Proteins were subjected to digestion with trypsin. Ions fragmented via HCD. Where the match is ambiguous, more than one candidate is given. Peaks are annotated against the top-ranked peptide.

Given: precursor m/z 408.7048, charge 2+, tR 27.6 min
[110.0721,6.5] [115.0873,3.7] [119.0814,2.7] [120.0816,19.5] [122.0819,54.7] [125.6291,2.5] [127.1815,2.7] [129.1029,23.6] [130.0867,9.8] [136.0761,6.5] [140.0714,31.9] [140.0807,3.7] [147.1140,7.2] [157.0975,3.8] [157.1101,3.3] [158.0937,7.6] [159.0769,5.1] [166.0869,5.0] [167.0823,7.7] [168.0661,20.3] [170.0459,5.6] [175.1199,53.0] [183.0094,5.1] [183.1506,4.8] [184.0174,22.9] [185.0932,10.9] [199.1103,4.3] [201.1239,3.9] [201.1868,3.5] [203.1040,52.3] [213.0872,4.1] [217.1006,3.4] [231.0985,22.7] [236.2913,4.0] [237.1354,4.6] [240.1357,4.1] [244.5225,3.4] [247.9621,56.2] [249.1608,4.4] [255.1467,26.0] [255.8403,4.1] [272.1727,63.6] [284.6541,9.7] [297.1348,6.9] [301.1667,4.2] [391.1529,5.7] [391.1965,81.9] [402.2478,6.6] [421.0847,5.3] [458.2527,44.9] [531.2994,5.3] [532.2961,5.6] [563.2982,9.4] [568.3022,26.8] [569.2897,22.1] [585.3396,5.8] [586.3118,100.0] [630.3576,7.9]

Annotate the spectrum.
y1 at 175.12, y2 at 272.17, y3 at 458.25, y4 at 586.31, b2 at 231.10, y1-H2O at 157.11, y1-NH3 at 158.09, y2-NH3 at 255.15, y4-H2O at 568.30, y4-NH3 at 569.29, b2-H2O at 213.09, a2 at 203.10

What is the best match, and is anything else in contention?
TEQWPR [0.95]

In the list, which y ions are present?
y1, y2, y3 and y4.